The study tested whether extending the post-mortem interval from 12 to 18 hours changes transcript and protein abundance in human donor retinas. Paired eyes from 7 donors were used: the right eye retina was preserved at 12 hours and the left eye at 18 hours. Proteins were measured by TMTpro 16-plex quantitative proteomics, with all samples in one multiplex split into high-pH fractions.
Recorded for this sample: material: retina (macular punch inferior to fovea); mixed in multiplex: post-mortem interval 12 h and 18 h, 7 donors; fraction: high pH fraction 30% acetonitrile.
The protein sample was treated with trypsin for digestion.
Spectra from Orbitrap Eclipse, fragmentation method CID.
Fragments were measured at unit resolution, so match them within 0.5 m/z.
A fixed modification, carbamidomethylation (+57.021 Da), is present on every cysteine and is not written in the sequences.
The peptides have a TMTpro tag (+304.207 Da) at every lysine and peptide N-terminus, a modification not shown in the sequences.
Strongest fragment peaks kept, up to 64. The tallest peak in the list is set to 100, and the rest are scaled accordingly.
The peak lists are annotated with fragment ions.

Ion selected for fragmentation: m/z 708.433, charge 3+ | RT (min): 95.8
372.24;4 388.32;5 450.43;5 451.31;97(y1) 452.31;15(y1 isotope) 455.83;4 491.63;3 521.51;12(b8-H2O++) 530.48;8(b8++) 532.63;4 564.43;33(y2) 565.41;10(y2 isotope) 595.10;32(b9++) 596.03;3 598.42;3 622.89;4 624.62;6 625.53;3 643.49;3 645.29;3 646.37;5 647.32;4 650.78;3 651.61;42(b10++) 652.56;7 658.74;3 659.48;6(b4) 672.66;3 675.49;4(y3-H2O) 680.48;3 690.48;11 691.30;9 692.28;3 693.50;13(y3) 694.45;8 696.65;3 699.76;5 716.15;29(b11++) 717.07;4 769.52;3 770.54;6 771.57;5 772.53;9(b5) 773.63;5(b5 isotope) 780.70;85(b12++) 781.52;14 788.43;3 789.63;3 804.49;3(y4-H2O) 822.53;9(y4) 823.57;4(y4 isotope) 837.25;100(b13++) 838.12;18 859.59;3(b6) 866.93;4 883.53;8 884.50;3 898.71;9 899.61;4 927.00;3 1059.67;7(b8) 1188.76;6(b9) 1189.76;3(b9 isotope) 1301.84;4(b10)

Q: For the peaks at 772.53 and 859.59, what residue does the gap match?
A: The residue matching the gap of 87.06 is serine (S), residue mass 87.03.

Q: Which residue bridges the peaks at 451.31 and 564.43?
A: It works out to 113.12, which fits leucine or isoleucine (L/I) (residue mass 113.08).

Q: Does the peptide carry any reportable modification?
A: No, nothing to report.

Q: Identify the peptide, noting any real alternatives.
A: GALLLSSIELEELK [secure, 99%]

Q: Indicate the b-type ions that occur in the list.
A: b4, b5, b6, b8, b9, b10, b11, b12 and b13.

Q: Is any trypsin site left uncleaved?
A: Zero missed sites.

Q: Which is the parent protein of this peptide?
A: Golgin subfamily B member 1 (GOLGB1, Q14789), residues 485 to 498.